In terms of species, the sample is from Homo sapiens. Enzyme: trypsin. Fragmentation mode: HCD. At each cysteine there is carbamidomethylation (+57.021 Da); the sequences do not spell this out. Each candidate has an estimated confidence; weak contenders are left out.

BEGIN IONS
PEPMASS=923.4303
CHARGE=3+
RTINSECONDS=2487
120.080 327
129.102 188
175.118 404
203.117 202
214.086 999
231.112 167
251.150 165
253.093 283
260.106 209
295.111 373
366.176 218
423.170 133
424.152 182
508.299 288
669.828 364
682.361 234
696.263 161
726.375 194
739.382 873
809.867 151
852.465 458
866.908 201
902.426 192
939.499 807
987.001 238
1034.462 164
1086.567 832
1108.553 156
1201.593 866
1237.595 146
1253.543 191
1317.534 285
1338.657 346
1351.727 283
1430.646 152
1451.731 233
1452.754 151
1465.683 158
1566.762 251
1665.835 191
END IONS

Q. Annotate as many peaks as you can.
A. immonium F 120.08; y1 175.12; b2-CH4SO 231.11; internal HI 251.15; internal HD 253.09; b2 295.11; internal DIH 366.18; b3 424.15; y4 508.30; y12²⁺ 669.83; y6 682.36; y13²⁺ 726.38; y7 739.38; y8 852.47; y9 939.50; y18²⁺ 987.00; y10 1086.57; y20²⁺ 1108.55; y11 1201.59; y22²⁺ 1237.60; b11-CH4SO 1253.54; b11 1317.53; y12 1338.66; y13 1451.73; y14 1566.76; y15 1665.84

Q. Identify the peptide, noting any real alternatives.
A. FM(ox)EENEGHIVDIHDFSLGSSPHVR
Confidence: confident, 99%
Next best: none in contention

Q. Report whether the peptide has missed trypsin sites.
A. Missed sites: 0.

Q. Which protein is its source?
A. CD109 antigen (CD109, Q6YHK3), residues 664 to 687.

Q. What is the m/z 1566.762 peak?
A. The ion observed at m/z 1566.762 is y14. It represents the last 14 residues (DIHDFSLGSSPHVR), charge 1+.